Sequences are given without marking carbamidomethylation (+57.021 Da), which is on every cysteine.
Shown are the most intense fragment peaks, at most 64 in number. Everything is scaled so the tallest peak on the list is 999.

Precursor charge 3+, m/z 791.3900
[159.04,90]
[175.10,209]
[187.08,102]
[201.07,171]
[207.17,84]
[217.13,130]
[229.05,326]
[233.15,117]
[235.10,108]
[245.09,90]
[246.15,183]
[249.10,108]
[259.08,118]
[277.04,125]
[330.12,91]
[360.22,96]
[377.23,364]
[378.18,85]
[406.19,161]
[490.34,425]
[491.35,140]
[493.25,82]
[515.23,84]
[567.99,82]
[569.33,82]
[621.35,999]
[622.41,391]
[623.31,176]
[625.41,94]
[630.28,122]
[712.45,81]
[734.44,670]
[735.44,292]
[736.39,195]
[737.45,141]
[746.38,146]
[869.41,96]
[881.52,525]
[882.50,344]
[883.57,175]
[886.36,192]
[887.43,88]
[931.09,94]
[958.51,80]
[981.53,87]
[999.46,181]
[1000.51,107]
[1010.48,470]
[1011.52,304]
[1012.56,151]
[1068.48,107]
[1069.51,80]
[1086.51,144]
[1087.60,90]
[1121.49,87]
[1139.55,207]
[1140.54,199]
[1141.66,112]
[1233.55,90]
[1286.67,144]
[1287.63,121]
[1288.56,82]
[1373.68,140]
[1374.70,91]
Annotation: y(1) 175.10 | y(2) 246.15 | y(3) 377.23 | y(4) 490.34 | y(5) 621.35 | y(6) 734.44 | y(7) 881.52 | y(8) 1010.48 | y(9) 1139.55 | y(10) 1286.67 | y(11) 1373.68 | b(2) 229.05 | b(3) 330.12 | b(5) 515.23 | b(6) 630.28 | b(8) 886.36 | b(9) 999.46 | b(10) 1086.51 | b(11) 1233.55 | b(13)^2 746.38 | b(8)-NH3 869.41 | b(9)-H2O 981.53 | b(10)-H2O 1068.48 | a(2) 201.07 | y(3) 13C 378.18 | y(4) 13C 491.35 | y(5) 13C 622.41 | y(6) 13C 735.44 | y(7) 13C 882.50 | b(8) 13C 887.43 | b(9) 13C 1000.51 | y(8) 13C 1011.52 | b(10)-H2O 13C 1069.51 | b(10) 13C 1087.60 | y(10) 13C 1287.63 | y(11) 13C 1374.70
Assignment: LDTNADKQLSFEEFIMLMAR (prob. 0.99)
Mods: none; Molecular formula: C104H166N26O33S2; Calculated mass: 2371.1552 Da; Explained intensity: 72%; From protein: Protein S100-A9 (S100A9, P06702); Protein's organism: Homo sapiens; Observed mass: 2371.148 Da; Stretches of unproven order: L1-D2, N4-A5, K7-Q8

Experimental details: Taxonomy: Homo sapiens. Experimental condition: material: cervical cytology cells (ThinPrep liquid-based sample); method: Orbitrap Fusion, DDA. The protease used was trypsin. Expect fragment mass errors of up to 0.5 m/z.